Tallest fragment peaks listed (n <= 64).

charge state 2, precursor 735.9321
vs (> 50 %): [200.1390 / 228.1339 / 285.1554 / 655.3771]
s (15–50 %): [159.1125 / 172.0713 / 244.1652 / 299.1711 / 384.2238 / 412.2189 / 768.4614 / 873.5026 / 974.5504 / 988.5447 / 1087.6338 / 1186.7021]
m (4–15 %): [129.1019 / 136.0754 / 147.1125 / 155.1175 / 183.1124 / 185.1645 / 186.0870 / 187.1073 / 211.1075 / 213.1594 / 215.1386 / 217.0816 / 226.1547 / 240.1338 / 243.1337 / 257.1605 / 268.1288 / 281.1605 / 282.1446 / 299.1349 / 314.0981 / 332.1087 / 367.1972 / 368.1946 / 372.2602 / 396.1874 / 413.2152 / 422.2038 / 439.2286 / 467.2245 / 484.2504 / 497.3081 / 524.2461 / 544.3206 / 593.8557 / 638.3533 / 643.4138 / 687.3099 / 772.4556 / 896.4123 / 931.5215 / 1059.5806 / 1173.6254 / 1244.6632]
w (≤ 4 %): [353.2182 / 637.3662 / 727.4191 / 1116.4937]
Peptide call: NGLVLTTEGTLKPK
ID confidence: confident
Molecular formula: C65H115N17O21 | Monoisotopic mass: 1469.8453 Da | Intensity explained: 42% | Backbone bonds with an ion: 10 of 13 | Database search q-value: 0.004 | Cleavage: one end was not made by the enzyme | Order not fixed by the main ion series: N1-G2, G9-L11
Peak annotations: y1-H2O+ (129.1019), y1+ (147.1125), b2+ (172.0713), y2-H2O+ (226.1547), y2+ (244.1652), a3+ (257.1605), b3-NH3+ (268.1288), b3+ (285.1554), b4-NH3+ (367.1972), y3+ (372.2602), b4+ (384.2238), b5+ (497.3081), y10++ (544.3206), y11++ (593.8557), y6+ (643.4138), precursor-NH3++ (727.4191), y7+ (772.4556), y8+ (873.5026), y9+ (974.5504), y10+ (1087.6338), y11+ (1186.7021)

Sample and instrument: Sample conditions: organism: Aurantiochytrium limacinum; strain: ATCC MYA-1381. Digest: trypsin. MS instrument: Orbitrap Fusion Lumos | fragmentation: HCD.